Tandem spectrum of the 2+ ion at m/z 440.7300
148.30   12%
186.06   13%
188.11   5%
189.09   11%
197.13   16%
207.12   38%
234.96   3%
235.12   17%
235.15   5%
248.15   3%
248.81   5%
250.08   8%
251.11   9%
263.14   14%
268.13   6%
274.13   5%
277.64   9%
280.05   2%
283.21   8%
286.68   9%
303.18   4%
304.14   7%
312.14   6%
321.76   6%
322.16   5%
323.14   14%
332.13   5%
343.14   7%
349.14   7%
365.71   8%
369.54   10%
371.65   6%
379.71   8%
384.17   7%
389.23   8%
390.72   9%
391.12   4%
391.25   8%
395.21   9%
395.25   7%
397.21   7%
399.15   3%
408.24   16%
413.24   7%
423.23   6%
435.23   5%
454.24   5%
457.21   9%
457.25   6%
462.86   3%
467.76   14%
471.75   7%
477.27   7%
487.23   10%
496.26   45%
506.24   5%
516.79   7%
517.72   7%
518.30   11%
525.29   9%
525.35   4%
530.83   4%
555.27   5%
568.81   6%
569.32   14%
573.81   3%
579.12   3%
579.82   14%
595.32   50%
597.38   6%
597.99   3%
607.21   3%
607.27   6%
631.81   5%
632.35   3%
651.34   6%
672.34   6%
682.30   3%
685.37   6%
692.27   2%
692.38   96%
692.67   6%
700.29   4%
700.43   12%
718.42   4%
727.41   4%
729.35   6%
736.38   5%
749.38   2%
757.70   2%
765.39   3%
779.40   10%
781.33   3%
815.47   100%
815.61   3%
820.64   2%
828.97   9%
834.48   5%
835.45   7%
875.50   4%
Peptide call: TSPVTGYR, probability 98%
Molecular formula: C38H61N11O13 | Calculated monoisotopic mass: 879.4450 Da | Explained intensity: 23% | Cleavages seen: 5 of 7 | Species: Mus musculus | Precursor neutral mass: 879.445 Da | Residues the ladder does not order: G6-R8
Fragment annotation: 189.09: b2 | 268.13: b3-H2O | 395.21: y3 | 496.26: y4 | 595.32: y5 | 692.38: y6 | 779.40: y7

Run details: Organism of origin: Mus musculus. Proteins were subjected to digestion with trypsin. Mass spectrometer: impact II.